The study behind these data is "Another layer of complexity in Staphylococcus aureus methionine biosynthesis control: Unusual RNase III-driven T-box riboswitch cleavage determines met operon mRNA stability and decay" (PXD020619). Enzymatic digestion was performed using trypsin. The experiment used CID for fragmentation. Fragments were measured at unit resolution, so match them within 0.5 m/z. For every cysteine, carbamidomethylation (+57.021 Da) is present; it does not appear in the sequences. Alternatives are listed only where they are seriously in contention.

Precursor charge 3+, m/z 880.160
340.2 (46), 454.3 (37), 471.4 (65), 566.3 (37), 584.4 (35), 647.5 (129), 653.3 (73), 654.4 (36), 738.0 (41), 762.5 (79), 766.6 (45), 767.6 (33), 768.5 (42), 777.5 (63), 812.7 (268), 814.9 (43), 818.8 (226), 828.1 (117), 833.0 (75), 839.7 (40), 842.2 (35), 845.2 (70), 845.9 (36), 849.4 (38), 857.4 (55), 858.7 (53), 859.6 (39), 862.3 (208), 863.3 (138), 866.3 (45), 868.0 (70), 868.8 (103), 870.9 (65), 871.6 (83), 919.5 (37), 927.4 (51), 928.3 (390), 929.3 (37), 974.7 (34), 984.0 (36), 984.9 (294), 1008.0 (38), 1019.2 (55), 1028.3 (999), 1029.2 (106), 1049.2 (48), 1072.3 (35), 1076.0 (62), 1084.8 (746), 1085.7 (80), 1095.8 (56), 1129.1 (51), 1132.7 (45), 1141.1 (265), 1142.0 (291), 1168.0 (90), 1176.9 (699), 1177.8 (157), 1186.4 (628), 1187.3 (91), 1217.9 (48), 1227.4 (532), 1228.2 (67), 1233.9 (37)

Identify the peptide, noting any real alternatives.
NATALISLLSTNVDK[+8.0142]DVIDAGK[+8.0142]DLK[+8.0142]
Conf.: 0.99
Lower-ranked matches: none close

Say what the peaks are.
1028.3: y19(2+)
1084.8: y20(2+)
1176.9: y22(2+)
1186.4: b23(2+)
1227.4: y23(2+)
928.3: y17(2+)
984.9: y18(2+)
812.7: y23-H2O(3+)
1141.1: y21(2+)
818.8: y23(3+)
647.5: y6
828.1: y15(2+)
1168.0: y22-H2O(2+)
871.6: y16(2+)
762.5: y7
833.0: b16(2+)
471.4: b5
777.5: y14(2+)
454.3: b5-NH3
584.4: b6
974.7: y9

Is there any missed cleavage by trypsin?
Missed sites: 0.

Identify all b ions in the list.
b5, b6, b16 and b23.

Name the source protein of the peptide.
Putative 2-hydroxyacid dehydrogenase SAV2305 (SAV2305, Q99RW8), residues 44 to 68.

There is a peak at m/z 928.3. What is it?
m/z 928.3 represents y17(2+), namely the last 17 residues (LSTNVDKDVIDAGKDLK), charge 2+.